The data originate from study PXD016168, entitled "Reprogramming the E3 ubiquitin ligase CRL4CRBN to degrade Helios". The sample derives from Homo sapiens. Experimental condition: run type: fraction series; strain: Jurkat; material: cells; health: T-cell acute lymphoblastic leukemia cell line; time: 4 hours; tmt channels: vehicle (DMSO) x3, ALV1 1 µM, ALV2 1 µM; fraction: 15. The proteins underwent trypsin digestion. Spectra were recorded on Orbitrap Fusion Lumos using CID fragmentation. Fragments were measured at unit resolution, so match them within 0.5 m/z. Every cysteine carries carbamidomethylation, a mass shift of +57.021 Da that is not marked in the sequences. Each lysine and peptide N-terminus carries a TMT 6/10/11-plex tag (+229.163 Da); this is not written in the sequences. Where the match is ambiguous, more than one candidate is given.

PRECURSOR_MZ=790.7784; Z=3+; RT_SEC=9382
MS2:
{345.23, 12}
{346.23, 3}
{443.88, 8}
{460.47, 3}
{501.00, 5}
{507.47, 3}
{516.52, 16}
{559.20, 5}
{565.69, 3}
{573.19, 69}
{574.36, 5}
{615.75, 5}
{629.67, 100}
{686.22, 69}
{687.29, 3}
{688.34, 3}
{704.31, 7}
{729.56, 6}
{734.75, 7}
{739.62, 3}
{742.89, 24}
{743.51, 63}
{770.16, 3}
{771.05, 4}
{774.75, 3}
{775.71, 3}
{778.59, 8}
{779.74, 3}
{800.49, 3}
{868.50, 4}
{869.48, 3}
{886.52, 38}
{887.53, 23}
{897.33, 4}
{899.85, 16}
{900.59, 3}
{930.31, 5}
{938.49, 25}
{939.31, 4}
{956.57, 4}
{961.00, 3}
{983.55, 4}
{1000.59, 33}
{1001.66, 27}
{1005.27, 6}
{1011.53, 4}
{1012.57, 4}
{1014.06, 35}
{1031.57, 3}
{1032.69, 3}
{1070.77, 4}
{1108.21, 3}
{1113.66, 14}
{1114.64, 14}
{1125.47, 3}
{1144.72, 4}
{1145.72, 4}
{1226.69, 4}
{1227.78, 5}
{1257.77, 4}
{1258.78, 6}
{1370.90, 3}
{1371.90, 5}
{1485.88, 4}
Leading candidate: RETTVSQLLINPTDLDIGR (prob. 0.99)
Mods: only the fixed ones
Calculated mass: 2369.3117 Da
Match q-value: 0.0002
Species: Homo sapiens
Observed mass: 2369.313 Da
Order taken from the database: R1-Q7, P12-T13, L15-D16, I17-R19
Identified fragments: 345.23 -> y3, 501.00 -> y9 2+, 516.52 -> b7 2+, 573.19 -> b8 2+ or y5, 629.67 -> b9 2+, 686.22 -> b10 2+, 688.34 -> y6, 742.89 -> b11 2+, 868.50 -> y8-H2O, 886.52 -> y8, 887.53 -> y8 iso1, 899.85 -> b14 2+, 983.55 -> y9-NH3, 1000.59 -> y9, 1031.57 -> b7, 1113.66 -> y10, 1144.72 -> b8, 1226.69 -> y11, 1257.77 -> b9, 1370.90 -> b10